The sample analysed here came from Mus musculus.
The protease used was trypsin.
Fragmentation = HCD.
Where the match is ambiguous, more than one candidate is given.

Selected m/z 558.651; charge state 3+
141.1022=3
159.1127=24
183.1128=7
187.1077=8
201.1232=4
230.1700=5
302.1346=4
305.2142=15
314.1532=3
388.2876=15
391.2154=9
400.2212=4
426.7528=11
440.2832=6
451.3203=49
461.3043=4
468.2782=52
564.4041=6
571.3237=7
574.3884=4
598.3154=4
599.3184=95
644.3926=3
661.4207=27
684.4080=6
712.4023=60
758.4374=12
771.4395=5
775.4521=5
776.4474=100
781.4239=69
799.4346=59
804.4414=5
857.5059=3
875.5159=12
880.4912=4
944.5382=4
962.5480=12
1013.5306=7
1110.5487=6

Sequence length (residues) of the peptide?
Number of residues: 9.

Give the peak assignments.
451.3203	y1+
564.4041	y2+
661.4207	y3+
776.4474	y4+
875.5159	y5+
962.5480	y6+
468.2782	b1+
599.3184	b2+
712.4023	b3+
799.4346	b4+
1013.5306	b6+
1110.5487	b7+
644.3926	y3-NH3+
758.4374	y4-H2O+
857.5059	y5-H2O+
944.5382	y6-H2O+
781.4239	b4-H2O+
880.4912	b5-H2O+
440.2832	a1+
571.3237	a2+
684.4080	a3+
771.4395	a4+
159.1127	int SV-CO
183.1128	int LS-H2O
187.1077	int SV
201.1232	int LS
302.1346	int SVD
305.2142	cleaved tag

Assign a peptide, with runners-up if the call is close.
1. [+304.2071]-YMLSVDN[-17.0265]LK[+304.2071]: 0.90

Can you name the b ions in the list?
b1, b2, b3, b4, b6 and b7.

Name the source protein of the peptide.
Dynamin-1 (Dnm1, P39053), residues 563 to 571.

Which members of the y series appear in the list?
y1, y2, y3, y4, y5 and y6.